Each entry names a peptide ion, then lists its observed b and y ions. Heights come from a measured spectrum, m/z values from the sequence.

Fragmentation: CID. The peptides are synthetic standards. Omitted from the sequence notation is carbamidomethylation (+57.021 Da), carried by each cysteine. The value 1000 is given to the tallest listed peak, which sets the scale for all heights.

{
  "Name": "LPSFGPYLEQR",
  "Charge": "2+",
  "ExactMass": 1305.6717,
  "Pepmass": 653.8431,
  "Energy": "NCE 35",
  "mz": [211.1441, 298.1761, 303.1775, 403.2138, 432.2201, 445.2445, 502.2660, 505.2587, 545.3042, 548.7747, 597.3011, 708.3675, 762.3821, 805.4203, 862.4418, 875.4662, 1004.5088, 1009.5101, 1096.5422, 1132.5674, 1193.5950],
  "intensity": [30, 30, 140, 100, 130, 50, 50, 30, 70, 40, 1000, 30, 20, 350, 500, 30, 110, 150, 240, 10, 30],
  "ion": ["b2", "b3", "y2", "y6 2+", "y3", "b4", "b5", "y8 2+", "y4", "y9 2+", "y10 2+", "y5", "b7", "y6", "y7", "b8", "b9", "y8", "y9", "b10", "y10"]
}

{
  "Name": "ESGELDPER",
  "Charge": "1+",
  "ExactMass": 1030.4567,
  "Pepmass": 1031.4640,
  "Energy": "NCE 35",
  "mz": [401.2143, 516.2413, 629.3253, 631.2570, 815.3893, 857.3523, 902.4214],
  "intensity": [1000, 10, 90, 10, 50, 10, 240],
  "ion": ["y3", "y4", "y5", "b6", "y7", "b8", "y8"]
}

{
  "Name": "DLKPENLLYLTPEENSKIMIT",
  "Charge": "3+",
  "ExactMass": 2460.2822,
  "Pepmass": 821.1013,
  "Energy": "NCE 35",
  "mz": [357.2133, 364.1901, 454.2660, 462.2635, 477.2741, 543.7951, 581.2946, 583.3086, 600.3372, 605.3691, 631.8185, 650.8610, 688.3605, 692.4011, 697.3515, 699.3874, 763.9087, 769.8922, 806.4440, 810.4356, 828.4300, 882.9763, 885.4514, 923.5197, 928.9675, 935.4866, 993.0150, 1004.5190, 1049.5570, 1053.0454, 1064.5293, 1086.5830, 1115.0773, 1117.0929, 1161.5820, 1171.6193, 1173.6349, 1199.6670, 1262.6296, 1300.7147],
  "intensity": [20, 20, 20, 20, 10, 50, 70, 20, 80, 10, 20, 110, 30, 80, 40, 10, 150, 60, 60, 20, 20, 10, 20, 30, 10, 20, 170, 10, 410, 20, 20, 30, 1000, 20, 60, 90, 10, 30, 20, 40],
  "ion": ["b3", "y3", "b4", "b8 2+", "y4", "b9 2+", "y10 2+", "b5", "b10 2+", "y5", "y11 2+", "b11 2+", "y12 2+", "y6", "b6", "b12 2+", "b13 2+", "y13 2+", "y7", "b7", "b14 2+", "y15 2+", "b15 2+", "b8", "b16 2+", "y8", "b17 2+", "y17 2+", "b18 2+", "y18 2+", "y9", "b9", "b19 2+", "y19 2+", "y10", "b20 2+", "y20 2+", "b10", "y11", "b11"]
}

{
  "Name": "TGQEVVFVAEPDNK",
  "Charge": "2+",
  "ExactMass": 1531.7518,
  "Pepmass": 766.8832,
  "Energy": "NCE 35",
  "mz": [261.1557, 287.1350, 376.1827, 386.6954, 416.1776, 460.2296, 473.2354, 515.2460, 559.2980, 602.2780, 614.3144, 623.8193, 673.3151, 687.8486, 716.3594, 772.3835, 860.4512, 919.4520, 931.4883, 1018.5204, 1060.5310, 1117.5887, 1157.5837, 1246.6313, 1272.6107, 1386.6536],
  "intensity": [110, 50, 40, 50, 70, 10, 1000, 220, 10, 590, 320, 40, 700, 90, 70, 50, 370, 700, 420, 570, 620, 140, 20, 70, 40, 30],
  "ion": ["y2", "b3", "y3", "y7 2+", "b4", "y8 2+", "y4", "b5", "y10 2+", "y5", "b6", "y11 2+", "y6", "y12 2+", "y13 2+", "y7", "b8", "y8", "b9", "y9", "b10", "y10", "b11", "y11", "b12", "b13"]
}

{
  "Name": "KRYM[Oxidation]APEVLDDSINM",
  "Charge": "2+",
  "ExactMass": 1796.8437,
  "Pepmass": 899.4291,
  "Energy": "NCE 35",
  "mz": [264.1013, 464.2173, 496.2551, 552.7972, 579.2443, 595.3021, 610.3106, 666.3392, 667.8241, 694.2712, 711.3401, 763.3920, 767.8821, 807.3553, 824.9036, 835.3817, 892.4346, 991.5030, 1104.5870, 1132.5190, 1203.5562, 1219.6140, 1334.6409, 1421.6730, 1513.6549, 1534.7570, 1669.7560],
  "intensity": [33, 67, 67, 67, 100, 100, 133, 233, 500, 100, 200, 33, 1000, 367, 800, 800, 100, 367, 400, 200, 100, 567, 300, 67, 33, 167, 33],
  "ion": ["y2", "y4", "b8 2+", "b9 2+", "y5", "b4", "b10 2+", "b5", "b11 2+", "y6", "b12 2+", "b6", "b13 2+", "y7", "b14 2+", "y14 2+", "b7", "b8", "b9", "y10", "y11", "b10", "b11", "b12", "y13", "b13", "y14"]
}